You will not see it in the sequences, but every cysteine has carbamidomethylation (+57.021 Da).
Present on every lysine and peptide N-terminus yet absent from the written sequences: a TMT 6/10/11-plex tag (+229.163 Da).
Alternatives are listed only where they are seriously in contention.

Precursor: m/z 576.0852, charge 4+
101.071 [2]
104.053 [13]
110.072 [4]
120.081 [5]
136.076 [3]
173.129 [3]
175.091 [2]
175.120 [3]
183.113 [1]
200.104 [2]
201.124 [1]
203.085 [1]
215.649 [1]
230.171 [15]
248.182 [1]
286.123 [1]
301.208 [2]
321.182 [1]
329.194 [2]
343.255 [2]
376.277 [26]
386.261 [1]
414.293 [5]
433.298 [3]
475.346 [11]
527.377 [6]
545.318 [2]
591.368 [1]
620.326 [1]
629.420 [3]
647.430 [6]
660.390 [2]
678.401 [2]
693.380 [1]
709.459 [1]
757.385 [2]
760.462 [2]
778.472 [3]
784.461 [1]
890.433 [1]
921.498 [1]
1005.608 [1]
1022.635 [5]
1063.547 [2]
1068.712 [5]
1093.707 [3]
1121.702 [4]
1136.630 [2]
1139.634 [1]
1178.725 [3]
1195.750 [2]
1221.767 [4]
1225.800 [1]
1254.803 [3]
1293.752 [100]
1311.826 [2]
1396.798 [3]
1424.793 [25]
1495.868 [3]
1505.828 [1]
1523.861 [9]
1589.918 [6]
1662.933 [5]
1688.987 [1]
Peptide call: LNRLPAAGVGDMVMATVK
Match confidence: secure
Modifications: only the fixed ones
Calculated monoisotopic mass: 2300.3114 Da
Share of listed intensity explained: 73%
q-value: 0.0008
From protein: Large ribosomal subunit protein uL14 (RPL23, P62829)
Residues: 49-66
Taxon: Homo sapiens
Order not fixed by the main ion series: N2-G8, A15-T16
Fragment annotation:
- 104.05: imm. M
- 173.13: internal TV-CO
- 175.09: internal MA-CO
- 183.11: internal TV-H2O
- 200.10: internal AAG
- 201.12: internal TV
- 203.09: internal MA
- 230.17: intact tag
- 343.26: b1
- 376.28: y1
- 475.35: y2
- 629.42: y4-H2O
- 647.43: y4
- 709.46: b4-NH3
- 760.46: y5-H2O
- 778.47: y5
- 1005.61: b8-NH3
- 1022.64: b8
- 1093.71: a9
- 1121.70: b9
- 1178.73: b10
- 1293.75: b11
- 1396.80: a12
- 1424.79: b12
- 1495.87: a13
- 1523.86: b13

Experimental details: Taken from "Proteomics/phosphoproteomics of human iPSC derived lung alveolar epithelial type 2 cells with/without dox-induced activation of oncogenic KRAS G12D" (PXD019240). Organism: Homo sapiens. Proteins were subjected to digestion with trypsin. Measurements were performed with Q Exactive HF-X as the instrument. Charge deconvolution was applied to those fragments whose charge was readable.